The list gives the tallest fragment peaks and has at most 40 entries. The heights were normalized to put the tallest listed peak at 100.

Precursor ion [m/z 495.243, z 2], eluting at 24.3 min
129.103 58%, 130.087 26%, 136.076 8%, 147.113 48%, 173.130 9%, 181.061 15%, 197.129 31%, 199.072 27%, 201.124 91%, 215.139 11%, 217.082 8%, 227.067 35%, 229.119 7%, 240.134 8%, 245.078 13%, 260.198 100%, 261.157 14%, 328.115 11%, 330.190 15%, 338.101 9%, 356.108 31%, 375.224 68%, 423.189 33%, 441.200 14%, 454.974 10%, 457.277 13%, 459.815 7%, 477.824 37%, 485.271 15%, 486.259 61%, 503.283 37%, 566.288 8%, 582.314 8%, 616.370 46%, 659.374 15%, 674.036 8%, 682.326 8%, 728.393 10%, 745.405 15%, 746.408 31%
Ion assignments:
147.113	y1
260.198	y2
375.224	y3
503.283	y4
616.370	y5
745.405	y6
245.078	b2
129.103	y1-H2O
130.087	y1-NH3
485.271	y4-H2O
486.259	y4-NH3
227.067	b2-H2O
356.108	b3-H2O
217.082	a2
201.124	int. N[+0.9840]L-CO
229.119	int. N[+0.9840]L
ID: EDEIQN[+0.9840]LK (confident, 98%)
Modifications: deamidation on N6 | Formula: C41H68N10O18 | Monoisotopic mass: 988.4713 Da | Share of listed intensity explained: 65% | Measured neutral mass: 988.471 Da | Stretches of unproven order: E1-D2

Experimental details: The sample comes from Homo sapiens. Proteins were proteolysed with trypsin. Fragmentation was done with HCD.